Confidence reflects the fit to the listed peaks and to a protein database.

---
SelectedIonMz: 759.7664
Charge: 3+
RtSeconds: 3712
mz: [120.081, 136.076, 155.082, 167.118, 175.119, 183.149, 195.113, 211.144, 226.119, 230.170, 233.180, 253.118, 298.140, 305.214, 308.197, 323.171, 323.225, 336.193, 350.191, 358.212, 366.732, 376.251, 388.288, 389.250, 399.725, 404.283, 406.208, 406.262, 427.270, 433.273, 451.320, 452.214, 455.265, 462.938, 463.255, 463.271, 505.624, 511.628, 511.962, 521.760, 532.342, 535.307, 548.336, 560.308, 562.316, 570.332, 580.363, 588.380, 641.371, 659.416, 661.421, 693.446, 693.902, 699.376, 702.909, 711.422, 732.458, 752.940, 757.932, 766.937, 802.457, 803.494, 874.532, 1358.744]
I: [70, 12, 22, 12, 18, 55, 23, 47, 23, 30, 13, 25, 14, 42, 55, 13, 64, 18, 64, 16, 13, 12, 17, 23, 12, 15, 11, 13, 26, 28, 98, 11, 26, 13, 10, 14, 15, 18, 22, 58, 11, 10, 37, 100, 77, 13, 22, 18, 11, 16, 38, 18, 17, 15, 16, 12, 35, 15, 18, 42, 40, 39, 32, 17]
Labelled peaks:
y1 +K(+304.21)	451.32
y2 +E	580.36
y3 +L	693.45
b1 +(+304.21)-T	406.26
b3 +AA	548.34
b4 +L	661.42
b5 +A	732.46
b6 +A	803.49
b7 +A	874.53
whole tag	305.21
Best match: (+304.21)-TAALAAAPGPAEAGMLEK(+304.21), near certain
Modifications: a TMTpro tag on the N-terminus and a TMTpro tag on K18
Monoisotopic mass: 2276.2695 Da
Precursor mass error: +3.4 ppm
Intensity explained: 21%
Cleavages seen: 9 of 17
Protein match: Protein kinase AMP-activated non-catalytic subunit gamma 2 (Prkag2, A0A140UHX4)
Residues: 227-244
Organism: Rattus norvegicus
Neutral mass: 2276.277 Da

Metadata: Sample species: Rattus norvegicus. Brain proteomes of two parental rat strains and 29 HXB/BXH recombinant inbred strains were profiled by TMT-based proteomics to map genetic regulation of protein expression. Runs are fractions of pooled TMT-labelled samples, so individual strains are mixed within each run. Sample conditions: material: whole brain. Protein digestion was performed with trypsin. The fragmentation method was HCD, and the measurements were made on Orbitrap Fusion.